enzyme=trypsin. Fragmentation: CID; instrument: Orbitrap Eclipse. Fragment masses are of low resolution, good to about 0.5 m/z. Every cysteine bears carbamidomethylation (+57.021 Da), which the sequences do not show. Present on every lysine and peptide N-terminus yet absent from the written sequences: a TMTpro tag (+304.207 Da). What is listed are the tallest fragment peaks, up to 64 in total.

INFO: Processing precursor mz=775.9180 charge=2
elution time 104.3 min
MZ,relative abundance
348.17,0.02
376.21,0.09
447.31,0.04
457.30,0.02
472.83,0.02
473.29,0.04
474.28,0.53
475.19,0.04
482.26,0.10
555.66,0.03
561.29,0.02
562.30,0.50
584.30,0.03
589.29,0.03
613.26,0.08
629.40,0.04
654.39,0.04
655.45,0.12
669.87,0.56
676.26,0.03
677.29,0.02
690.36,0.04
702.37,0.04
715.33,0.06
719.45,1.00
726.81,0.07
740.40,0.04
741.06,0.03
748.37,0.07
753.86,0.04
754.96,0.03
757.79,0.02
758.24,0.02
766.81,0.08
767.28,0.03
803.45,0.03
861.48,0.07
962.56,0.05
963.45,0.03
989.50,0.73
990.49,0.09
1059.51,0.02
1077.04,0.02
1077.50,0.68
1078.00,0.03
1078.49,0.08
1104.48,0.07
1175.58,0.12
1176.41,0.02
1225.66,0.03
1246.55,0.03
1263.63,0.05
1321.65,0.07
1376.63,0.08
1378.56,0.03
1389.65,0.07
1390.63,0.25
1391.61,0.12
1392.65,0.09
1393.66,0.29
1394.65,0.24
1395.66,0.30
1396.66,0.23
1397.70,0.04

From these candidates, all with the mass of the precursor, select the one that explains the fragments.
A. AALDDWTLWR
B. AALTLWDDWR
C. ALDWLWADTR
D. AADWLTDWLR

D - AADWLTDWLR.

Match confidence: 0.99
Fragment annotation:
y7+	989.50
b7+	1077.50
y3+	474.28
b3+	562.30
y9+	1175.58
y7+ isotope	990.49
b1+	376.21
b9+	1376.63
y8+	1104.48
b5+	861.48
b4+	748.37
b6+	962.56
b8+	1263.63
b2+	447.31
y3+ isotope	475.19
y5+	690.36
y6+	803.45
b6+ isotope	963.45
y4+	589.29
b7-H2O+	1059.51
y9+ isotope	1176.41
a1+	348.17
y3-NH3+	457.30